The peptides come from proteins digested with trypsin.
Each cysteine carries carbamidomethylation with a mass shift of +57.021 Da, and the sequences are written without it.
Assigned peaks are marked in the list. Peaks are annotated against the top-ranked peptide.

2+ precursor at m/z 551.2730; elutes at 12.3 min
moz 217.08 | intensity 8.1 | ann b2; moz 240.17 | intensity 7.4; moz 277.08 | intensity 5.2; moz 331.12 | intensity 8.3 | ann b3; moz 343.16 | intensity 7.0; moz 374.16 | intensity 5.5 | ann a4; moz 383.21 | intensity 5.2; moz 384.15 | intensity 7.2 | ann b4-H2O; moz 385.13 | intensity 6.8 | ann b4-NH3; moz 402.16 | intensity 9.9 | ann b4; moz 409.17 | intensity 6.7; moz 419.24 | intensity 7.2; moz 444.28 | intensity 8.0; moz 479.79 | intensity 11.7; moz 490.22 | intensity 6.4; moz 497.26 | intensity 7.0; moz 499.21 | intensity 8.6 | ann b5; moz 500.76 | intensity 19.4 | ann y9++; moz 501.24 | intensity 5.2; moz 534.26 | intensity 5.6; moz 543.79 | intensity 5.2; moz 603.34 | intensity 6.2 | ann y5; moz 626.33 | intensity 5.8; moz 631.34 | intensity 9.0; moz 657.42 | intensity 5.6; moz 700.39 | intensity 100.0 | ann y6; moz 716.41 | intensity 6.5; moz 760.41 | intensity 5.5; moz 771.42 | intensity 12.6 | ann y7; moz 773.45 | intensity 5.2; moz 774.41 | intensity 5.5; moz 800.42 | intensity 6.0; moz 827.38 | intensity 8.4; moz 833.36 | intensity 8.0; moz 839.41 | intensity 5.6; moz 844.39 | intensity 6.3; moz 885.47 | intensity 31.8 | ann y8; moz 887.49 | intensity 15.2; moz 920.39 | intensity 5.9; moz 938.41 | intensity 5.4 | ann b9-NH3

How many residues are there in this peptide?
Length: 10 residues.

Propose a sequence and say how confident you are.
TDNAPVDLEK
Certainty: high, 99%

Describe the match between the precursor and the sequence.
Referenced to the computed m/z of 551.2748, the error is -3.2 ppm.